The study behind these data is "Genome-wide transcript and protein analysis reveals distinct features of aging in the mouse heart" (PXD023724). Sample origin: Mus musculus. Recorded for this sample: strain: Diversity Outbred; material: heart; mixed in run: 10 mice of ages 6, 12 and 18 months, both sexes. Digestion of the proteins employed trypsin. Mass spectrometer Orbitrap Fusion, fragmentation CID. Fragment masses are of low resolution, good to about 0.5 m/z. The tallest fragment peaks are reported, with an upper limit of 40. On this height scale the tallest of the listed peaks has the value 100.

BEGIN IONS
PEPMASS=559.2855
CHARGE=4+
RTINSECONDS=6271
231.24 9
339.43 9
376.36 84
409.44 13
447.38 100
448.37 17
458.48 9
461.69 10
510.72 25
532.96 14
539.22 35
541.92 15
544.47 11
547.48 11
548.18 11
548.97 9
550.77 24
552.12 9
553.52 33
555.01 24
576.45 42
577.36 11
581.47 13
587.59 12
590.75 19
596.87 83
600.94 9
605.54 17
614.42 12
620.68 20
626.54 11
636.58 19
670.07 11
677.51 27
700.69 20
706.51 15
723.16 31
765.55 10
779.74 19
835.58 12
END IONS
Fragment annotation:
447.38 → y2
376.36 → y1
576.45 → y3
723.16 → b11^2
677.51 → y4
555.01 → prec-H2O^4
700.69 → y11^2
779.74 → b12^2
636.58 → y10^2
605.54 → b3
448.37 → y2 iso1
706.51 → b4
835.58 → b5
577.36 → y3 iso1
339.43 → y4^2
600.94 → y9^2
458.48 → b2
Candidates, best first: {"[TMT6plex]-EVFTEQADLSGITEAK[TMT6plex], carrying a calcium ion in place of two protons (+37.947 Da) at an undetermined site": "strong"}
Protein: Serine (or cysteine) peptidase inhibitor, clade A, member 3K (Serpina3k, A0A0R4J0I1)